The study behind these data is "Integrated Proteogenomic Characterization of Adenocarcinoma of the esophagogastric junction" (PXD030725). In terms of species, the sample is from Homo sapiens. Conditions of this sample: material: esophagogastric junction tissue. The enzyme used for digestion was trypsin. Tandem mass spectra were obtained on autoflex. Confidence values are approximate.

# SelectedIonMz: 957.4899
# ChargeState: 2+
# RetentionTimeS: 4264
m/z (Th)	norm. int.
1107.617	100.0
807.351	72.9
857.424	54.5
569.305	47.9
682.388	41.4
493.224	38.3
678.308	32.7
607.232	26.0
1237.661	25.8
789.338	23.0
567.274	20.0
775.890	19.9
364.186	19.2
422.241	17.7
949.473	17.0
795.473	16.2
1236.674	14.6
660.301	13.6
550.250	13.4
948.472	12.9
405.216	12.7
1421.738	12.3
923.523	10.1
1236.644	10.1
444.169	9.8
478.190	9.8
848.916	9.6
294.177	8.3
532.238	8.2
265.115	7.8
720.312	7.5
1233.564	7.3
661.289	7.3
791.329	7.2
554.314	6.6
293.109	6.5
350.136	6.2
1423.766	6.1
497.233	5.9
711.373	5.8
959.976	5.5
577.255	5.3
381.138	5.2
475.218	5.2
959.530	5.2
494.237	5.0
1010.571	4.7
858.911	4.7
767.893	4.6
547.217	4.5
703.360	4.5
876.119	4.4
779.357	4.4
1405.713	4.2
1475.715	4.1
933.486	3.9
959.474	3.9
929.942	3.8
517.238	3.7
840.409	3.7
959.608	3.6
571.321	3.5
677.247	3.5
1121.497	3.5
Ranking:
  SIYEGQEPSQIIFQFK 0.99
Mods: none; Chemical formula: C89H132N20O27; Calculated monoisotopic mass: 1912.9571 Da; Precursor error: +4.3 ppm; Share of listed intensity explained: 74%; Bonds covered: 13 of 15; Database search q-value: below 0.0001; Protein: Cadherin-17 (CDH17, Q12864); Specificity: one end was not made by the enzyme; Residues the ladder does not order: S1-I2, F15-K16
Fragment assignments: 294.177 y2, 350.136 int YEG, 364.186 b3, 405.216 y3-NH3, 422.241 y3, 444.169 int EGQE, 475.218 b4-H2O, 478.190 int YEGQ, 493.224 b4, 532.238 b5-H2O, 550.250 b5, 554.314 y9^2, 569.305 y4, 660.301 b6-H2O, 661.289 b6-NH3, 678.308 b6, 682.388 y5, 711.373 y12^2, 775.890 y13^2, 779.357 a7, 789.338 b7-H2O, 795.473 y6, 807.351 b7, 848.916 y14-NH3^2, 857.424 y14^2, 923.523 y7, 948.472 prec-H2O^2, 1010.571 y8, 1107.617 y9, 1236.674 y10, 1421.738 y12, 1475.715 b13-NH3